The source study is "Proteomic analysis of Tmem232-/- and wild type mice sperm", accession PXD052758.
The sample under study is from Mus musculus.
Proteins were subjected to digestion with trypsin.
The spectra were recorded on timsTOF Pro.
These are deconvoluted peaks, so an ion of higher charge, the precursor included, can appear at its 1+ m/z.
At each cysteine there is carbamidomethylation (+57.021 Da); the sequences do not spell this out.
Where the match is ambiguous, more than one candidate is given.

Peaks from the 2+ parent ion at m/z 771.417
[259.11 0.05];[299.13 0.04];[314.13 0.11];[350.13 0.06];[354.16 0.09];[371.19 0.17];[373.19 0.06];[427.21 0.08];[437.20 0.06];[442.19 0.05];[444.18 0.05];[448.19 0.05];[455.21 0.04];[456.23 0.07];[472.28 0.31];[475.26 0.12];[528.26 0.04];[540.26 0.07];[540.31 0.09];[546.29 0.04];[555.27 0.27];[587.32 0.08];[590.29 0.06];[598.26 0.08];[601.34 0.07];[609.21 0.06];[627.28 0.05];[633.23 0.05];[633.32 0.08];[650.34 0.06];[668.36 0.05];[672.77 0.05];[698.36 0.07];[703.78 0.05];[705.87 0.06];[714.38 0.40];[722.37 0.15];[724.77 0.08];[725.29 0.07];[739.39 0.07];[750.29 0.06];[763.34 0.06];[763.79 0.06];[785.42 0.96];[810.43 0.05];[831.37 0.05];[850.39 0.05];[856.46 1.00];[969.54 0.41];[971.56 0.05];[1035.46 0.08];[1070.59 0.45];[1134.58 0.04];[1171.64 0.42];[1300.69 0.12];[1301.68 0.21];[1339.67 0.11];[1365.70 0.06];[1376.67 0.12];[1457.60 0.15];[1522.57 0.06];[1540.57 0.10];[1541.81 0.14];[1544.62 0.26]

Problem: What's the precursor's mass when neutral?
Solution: The value is 1540.819 Da, the product of (m/z − 1.00728) and 2.

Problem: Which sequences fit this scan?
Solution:
- LQETTLAANQPLSR (confidence 99%)

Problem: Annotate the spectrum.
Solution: 354.16 b3-NH3, 371.19 b3, 455.21 b4-NH3, 668.36 b6-H2O, 705.87 y13-H2O 2+, 714.38 y6, 739.39 b7-H2O, 785.42 y7, 810.43 b8-H2O, 856.46 y8, 969.54 y9, 1070.59 y10, 1171.64 y11, 1300.69 y12

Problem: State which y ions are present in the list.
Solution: y6, y7, y8, y9, y10, y11 and y12.

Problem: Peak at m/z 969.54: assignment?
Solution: m/z 969.54 = y9; the last 9 residues (LAANQPLSR), charge 1+.

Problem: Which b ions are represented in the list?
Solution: b3.